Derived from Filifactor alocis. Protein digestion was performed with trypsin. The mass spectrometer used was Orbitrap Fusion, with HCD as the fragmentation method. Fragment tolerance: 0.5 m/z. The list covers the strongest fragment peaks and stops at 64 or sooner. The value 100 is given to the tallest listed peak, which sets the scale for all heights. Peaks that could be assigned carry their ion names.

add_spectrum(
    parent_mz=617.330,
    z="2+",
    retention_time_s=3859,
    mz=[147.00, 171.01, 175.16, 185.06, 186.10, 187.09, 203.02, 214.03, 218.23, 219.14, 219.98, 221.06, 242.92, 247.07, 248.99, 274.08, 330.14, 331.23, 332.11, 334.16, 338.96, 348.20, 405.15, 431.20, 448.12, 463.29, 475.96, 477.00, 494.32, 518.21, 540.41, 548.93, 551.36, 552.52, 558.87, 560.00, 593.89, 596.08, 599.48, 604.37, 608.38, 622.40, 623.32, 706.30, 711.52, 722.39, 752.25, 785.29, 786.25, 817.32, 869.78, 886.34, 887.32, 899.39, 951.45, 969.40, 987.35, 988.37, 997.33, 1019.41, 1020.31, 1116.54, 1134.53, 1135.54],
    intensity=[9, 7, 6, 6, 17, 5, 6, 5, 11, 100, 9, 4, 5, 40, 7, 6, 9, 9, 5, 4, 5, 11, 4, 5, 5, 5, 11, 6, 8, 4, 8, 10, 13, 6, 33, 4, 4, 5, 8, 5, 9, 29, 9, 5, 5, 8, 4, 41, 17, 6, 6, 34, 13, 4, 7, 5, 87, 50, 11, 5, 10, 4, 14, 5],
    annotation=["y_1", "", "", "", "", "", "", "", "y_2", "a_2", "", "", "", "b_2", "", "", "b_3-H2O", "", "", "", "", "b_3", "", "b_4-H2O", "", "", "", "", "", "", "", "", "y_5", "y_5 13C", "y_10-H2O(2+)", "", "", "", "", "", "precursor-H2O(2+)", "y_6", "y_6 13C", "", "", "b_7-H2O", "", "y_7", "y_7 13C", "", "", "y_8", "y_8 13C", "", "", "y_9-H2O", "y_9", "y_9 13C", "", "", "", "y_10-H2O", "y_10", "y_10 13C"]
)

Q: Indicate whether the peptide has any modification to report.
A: The answer is no.

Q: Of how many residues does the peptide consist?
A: Residues: 11.

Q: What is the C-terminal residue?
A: Lysine, written K.

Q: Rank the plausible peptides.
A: VFTTYAGYLAK (0.99)

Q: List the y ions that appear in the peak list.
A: y1, y2, y5, y6, y7, y8, y9 and y10.

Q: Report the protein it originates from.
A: ATP-dependent zinc metalloprotease FtsH (ftsH, D6GSH1), residues 70 to 80.

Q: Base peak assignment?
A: Ion a_2 is the peak at m/z 219.14: the first 2 residues (VF), charge 1+, minus CO.

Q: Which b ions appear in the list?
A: b2 and b3.